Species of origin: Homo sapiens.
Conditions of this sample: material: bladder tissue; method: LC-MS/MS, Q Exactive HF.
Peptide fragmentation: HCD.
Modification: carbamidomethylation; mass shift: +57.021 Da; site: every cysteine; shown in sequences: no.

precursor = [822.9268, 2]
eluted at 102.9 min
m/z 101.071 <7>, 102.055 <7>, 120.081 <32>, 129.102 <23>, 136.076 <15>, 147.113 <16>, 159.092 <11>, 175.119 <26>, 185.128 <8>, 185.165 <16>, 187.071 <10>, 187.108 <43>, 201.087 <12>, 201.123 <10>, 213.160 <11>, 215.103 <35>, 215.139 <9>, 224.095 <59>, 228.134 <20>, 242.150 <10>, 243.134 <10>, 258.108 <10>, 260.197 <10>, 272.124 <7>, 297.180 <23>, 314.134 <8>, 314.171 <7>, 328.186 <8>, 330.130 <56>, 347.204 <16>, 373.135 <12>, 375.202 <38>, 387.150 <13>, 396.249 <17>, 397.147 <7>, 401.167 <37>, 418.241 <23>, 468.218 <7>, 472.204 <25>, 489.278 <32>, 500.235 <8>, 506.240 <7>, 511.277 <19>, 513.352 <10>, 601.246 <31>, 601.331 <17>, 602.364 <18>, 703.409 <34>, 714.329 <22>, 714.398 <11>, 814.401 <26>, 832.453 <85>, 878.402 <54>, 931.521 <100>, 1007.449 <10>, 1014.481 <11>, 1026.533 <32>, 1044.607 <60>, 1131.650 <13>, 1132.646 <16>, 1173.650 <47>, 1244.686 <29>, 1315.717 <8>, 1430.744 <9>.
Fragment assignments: imm(E) = 102.055, y1 = 175.119, int IA = 185.128, int LV-CO = 185.165, int DA = 187.071, a2 = 187.108, int AE = 201.087, int LV = 213.160, b2 = 215.103, int TI = 215.139, int EL = 243.134, int DAA = 258.108, int AAE = 272.124, int AEL = 314.171, b3 = 330.130, y3 = 347.204, int DAAE = 387.150, b4 = 401.167, y4 = 418.241, b5 = 472.204, y5 = 489.278, b6 = 601.246, y6 = 602.364, y7 = 703.409, b7 = 714.329, y8 = 832.453, y9 = 931.521, y10 = 1044.607, y11 = 1173.650, y12 = 1244.686, y13 = 1315.717, y14 = 1430.744
Ranking:
- N(deam)VDAAELVETIAATAR (99%)
Calculated monoisotopic mass: 1643.8366 Da | Precursor mass error: +1.5 ppm | Precursor neutral mass: 1643.839 Da